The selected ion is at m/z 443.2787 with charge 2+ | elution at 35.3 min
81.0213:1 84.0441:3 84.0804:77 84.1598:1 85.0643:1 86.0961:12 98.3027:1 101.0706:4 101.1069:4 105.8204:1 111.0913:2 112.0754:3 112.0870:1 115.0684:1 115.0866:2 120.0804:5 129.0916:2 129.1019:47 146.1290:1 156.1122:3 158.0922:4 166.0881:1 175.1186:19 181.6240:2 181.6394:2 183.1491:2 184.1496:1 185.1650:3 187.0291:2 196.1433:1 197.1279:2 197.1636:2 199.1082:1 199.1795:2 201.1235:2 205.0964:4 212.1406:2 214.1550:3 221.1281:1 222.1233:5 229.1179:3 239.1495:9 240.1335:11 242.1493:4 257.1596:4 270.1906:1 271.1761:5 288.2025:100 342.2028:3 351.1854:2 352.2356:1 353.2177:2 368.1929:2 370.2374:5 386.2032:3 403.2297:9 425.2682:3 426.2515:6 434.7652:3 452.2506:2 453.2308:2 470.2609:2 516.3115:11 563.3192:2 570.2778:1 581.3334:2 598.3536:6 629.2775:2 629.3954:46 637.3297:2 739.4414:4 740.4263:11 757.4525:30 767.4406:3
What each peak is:
84.04,Imm-Q-NH3
84.08,Imm-K-NH3
86.10,Imm-L/I
101.07,Imm-Q
101.11,a1
112.09,Imm-R-NH3
158.09,y1-NH3
175.12,y1
201.12,int. ID-CO
214.16,int. QL-CO
229.12,int. ID
239.15,b2-H2O
240.13,b2-NH3
242.15,int. QL
257.16,b2
270.19,y2-H2O
271.18,y2-NH3
288.20,y2
342.20,int. LID
352.24,b3-H2O
353.22,b3-NH3
386.20,y3-NH3
403.23,y3
434.77,p-NH3++
470.26,int. QLID
516.31,y4
598.35,b5
629.40,y5
739.44,y6-H2O
740.43,y6-NH3
757.45,y6
Proposed peptide: KQLIDLR
Est. probability: 65%
Other possibilities: KQIIDIR 30%
The I/L forms fit the peaks equally well.
Neutral mass: 884.543 Da

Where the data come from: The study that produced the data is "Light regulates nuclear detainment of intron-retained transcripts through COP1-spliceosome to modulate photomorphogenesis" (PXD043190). Taxonomy: Arabidopsis thaliana. Experimental condition: genotype: DCS2 overexpression (YFP tag); treatment: immunoprecipitation bait DCS2 (YFP tag). Peptides were produced with trypsin as the protease. Instrument: Orbitrap Fusion (fragmentation by HCD).